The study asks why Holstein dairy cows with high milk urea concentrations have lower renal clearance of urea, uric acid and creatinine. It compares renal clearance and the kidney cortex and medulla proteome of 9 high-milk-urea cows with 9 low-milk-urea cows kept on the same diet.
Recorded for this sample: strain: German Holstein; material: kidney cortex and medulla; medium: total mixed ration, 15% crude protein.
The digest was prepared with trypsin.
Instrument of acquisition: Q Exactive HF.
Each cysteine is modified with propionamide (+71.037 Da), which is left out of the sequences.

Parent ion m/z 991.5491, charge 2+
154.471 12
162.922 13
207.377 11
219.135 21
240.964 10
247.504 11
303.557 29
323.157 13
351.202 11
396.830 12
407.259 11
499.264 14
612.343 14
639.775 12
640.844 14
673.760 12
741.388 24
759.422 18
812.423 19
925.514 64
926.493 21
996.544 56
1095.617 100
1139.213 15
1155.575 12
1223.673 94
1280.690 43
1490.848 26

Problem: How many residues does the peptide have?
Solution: 20 amino acid residues.

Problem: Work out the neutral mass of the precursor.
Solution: It comes to 1981.084 Da, via (m/z − 1.00728) × 2.

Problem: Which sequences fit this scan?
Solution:
- GGRVEIEAIAVQGPLTTASL (very strong, 99%)

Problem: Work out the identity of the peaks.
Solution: 1095.617 is b11; 1223.673 is b12; 925.514 is b9; 996.544 is b10; 1280.690 is b13; 1490.848 is b15; 741.388 is b7; 219.135 is y2; 812.423 is b8; 759.422 is y8; 640.844 is b13++; 612.343 is b6; 499.264 is b5

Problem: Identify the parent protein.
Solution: 2-iminobutanoate/2-iminopropanoate deaminase (RIDA, Q3T114), residues 118 to 137.

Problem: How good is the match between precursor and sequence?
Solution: The mass error is -0.4 ppm, as the calculated m/z is 991.5495.

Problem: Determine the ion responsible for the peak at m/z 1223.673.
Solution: The peak at m/z 1223.673 is assigned to b12, which represents the first 12 residues (GGRVEIEAIAVQ), charge 1+.